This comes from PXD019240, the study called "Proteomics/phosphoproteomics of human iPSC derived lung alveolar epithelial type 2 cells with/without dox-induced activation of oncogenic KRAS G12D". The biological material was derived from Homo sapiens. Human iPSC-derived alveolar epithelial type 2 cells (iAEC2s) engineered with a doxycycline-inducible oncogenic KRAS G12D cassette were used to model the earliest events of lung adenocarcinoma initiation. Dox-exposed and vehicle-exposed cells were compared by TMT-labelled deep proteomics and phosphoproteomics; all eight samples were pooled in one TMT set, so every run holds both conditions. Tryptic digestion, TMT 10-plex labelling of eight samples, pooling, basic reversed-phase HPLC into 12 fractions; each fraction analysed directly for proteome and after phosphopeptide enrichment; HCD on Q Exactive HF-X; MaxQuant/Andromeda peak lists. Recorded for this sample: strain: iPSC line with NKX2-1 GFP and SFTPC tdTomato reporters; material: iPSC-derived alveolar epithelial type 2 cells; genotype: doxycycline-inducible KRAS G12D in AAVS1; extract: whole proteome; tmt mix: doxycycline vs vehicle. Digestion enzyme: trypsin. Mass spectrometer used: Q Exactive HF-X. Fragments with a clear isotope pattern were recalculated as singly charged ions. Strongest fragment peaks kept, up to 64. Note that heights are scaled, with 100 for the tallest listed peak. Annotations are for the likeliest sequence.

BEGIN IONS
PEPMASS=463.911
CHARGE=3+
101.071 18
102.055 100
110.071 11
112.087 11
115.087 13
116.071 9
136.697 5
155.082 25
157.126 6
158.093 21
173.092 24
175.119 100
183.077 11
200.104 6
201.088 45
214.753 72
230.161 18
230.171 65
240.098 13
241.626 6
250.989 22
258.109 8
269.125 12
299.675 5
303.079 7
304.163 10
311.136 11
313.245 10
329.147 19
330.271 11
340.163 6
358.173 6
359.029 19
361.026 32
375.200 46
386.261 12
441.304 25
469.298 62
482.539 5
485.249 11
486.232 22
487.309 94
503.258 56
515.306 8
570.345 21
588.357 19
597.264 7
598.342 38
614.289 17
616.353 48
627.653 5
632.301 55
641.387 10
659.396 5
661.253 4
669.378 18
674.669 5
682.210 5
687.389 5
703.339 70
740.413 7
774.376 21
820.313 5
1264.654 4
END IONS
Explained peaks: 175.119: y1+ | 304.163: y2+ | 375.200: y3+ | 503.258: y4+ | 632.301: y5+ | 703.339: y6+ | 774.376: y7+ | 487.309: b2+ | 616.353: b3+ | 687.389: b4+ | 158.093: y1-NH3+ | 358.173: y3-NH3+ | 485.249: y4-H2O+ | 486.232: y4-NH3+ | 614.289: y5-H2O+ | 469.298: b2-H2O+ | 598.342: b3-H2O+ | 299.675: b3-H2O++ | 669.378: b4-H2O+ | 740.413: b5-H2O+ | 102.055: a1+ | 588.357: a3+ | 659.396: a4+ | 173.092: int. EA-CO | 183.077: int. EA-H2O | 200.104: int. QA | 201.088: int. EA | 240.098: int. EQ-H2O | 258.109: int. EQ | 311.136: int. AEQ-H2O | 329.147: int. AEQ | 101.071: immonium Q | 112.087: immonium R-NH3 | 230.171: tag ion
What it could be:
* EK(+229.16)EAAEQAER - 99%
Mods: a TMT 6/10/11-plex tag on K2
Formula: C54[13C]4H97N16[15N]O22
Calculated mass: 1388.7099 Da
Species: Homo sapiens
Measured neutral mass: 1388.711 Da
Residues the ladder does not order: E1-K2